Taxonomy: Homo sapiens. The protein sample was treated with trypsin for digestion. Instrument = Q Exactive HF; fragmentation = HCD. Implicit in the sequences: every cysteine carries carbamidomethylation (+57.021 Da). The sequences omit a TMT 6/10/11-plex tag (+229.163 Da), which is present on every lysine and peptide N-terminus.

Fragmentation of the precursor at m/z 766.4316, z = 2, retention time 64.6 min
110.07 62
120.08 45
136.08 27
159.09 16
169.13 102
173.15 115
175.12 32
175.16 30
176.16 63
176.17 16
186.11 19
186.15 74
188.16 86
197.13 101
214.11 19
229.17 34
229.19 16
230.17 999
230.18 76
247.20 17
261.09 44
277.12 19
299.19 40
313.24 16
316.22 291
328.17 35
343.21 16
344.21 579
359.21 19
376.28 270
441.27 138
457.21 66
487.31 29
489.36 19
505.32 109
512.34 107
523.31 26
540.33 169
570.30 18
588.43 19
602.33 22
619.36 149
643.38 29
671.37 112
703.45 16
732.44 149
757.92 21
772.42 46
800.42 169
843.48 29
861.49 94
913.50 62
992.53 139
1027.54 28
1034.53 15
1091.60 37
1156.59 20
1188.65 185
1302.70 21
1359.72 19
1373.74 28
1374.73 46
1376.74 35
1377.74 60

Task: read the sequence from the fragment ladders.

Precursor: m/z 766.4316; charge: 2+; neutral mass: 1530.849 Da.

From a start of water plus a proton (19.018), the y ions read from the C-terminal end:
y1 376.28: +357.26 = K(+229.16)
y2 505.32: +129.04 = E
y3 619.36: +114.04 = N
y4 732.44: +113.08 = L/I
y5 861.49: +129.05 = E
y6 992.53: +131.04 = M
y7 1091.60: +99.07 = V
y8 1188.65: +97.05 = P
Last y ion to MH+: 343.21 = N with the terminal +229.16

The b series goes from the N-terminus, and its starting value is a proton (1.007):
b1 344.21: +343.20 = N with the terminal +229.16
b2 441.27: +97.06 = P
b3 540.33: +99.06 = V
b4 671.37: +131.04 = M
b5 800.42: +129.05 = E
b6 913.50: +113.08 = L/I
b7 1027.54: +114.04 = N
b8 1156.59: +129.05 = E
The last b ion falls 357.26 short of MH+ minus water, which corresponds to K(+229.16)

The matched peptide is NPVMELNEK, calculated mass 1530.848 Da. Note that the steps do not separate L from I.

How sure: almost certain, 99%
Interpreted peaks: 230.17 cleaved tag, 344.21 b1, 316.22 a1, 376.28 y1, 1188.65 y8, 540.33 b3, 800.42 b5, 619.36 y3, 732.44 y4, 992.53 y6, 441.27 b2, 671.37 b4, 505.32 y2, 512.34 a3, 169.13 int PV-CO, 197.13 int PV, 861.49 y5, 457.21 int PVME, 913.50 b6, 772.42 a5, 261.09 int ME, 1091.60 y7, 328.17 int PVM, 843.48 y5-H2O, 487.31 y2-H2O, 643.38 a4, 1027.54 b7, 523.31 b3-NH3, 602.33 y3-NH3, 757.92 prec-NH3++, 1156.59 b8, 570.30 int PVMEL